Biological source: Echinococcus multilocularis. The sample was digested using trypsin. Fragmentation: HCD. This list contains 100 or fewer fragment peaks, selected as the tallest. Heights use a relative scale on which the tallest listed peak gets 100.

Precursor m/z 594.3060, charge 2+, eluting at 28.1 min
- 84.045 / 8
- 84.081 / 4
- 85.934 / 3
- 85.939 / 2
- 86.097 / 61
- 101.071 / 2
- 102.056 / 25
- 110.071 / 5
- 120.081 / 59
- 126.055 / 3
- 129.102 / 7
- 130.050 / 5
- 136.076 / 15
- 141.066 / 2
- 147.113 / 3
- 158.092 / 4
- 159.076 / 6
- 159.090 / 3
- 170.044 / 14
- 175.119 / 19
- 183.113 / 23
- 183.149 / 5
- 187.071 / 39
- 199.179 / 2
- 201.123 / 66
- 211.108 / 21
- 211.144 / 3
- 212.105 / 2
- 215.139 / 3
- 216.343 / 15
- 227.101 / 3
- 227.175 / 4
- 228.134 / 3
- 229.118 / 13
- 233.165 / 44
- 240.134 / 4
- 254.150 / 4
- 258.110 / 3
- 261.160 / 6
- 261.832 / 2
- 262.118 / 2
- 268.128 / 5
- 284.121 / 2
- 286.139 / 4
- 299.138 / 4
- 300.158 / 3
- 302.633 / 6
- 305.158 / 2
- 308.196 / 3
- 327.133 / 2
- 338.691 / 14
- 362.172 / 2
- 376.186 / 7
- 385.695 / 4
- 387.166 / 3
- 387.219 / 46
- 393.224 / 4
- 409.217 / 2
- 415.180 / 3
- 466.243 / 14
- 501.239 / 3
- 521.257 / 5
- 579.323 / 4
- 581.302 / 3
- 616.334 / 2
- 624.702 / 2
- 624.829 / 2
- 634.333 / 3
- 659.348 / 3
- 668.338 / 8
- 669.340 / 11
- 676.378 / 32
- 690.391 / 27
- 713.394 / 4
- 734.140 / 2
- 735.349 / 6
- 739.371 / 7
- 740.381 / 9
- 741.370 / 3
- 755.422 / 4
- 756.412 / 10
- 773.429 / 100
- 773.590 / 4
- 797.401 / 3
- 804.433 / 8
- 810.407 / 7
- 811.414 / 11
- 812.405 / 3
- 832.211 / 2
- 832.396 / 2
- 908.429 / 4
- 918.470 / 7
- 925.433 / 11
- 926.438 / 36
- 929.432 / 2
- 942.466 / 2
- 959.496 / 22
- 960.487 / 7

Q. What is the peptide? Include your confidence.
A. EVGEPPISGFR (prob. 0.99)

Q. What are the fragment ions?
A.
175.119 → y1
466.243 → y4
579.323 → y5
676.378 → y6
338.691 → y6^2+
773.429 → y7
387.219 → y7^2+
959.496 → y9
229.118 → b2
286.139 → b3
415.180 → b4
158.092 → y1-NH3
305.158 → y2-NH3
659.348 → y6-NH3
755.422 → y7-H2O
756.412 → y7-NH3
942.466 → y9-NH3
211.108 → b2-H2O
268.128 → b3-H2O
102.056 → a1
201.123 → a2
159.076 → internal GE-CO
183.149 → internal PI-CO
187.071 → internal GE
211.144 → internal PI
227.101 → internal EP
308.196 → internal PPI
84.045 → imm. E-H2O
86.097 → imm. L/I
120.081 → imm. F

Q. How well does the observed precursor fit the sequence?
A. The theoretical value, m/z 594.3064, yields a relative error of -0.7 ppm.

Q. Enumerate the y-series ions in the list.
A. y1, y4, y5, y6, y7 and y9.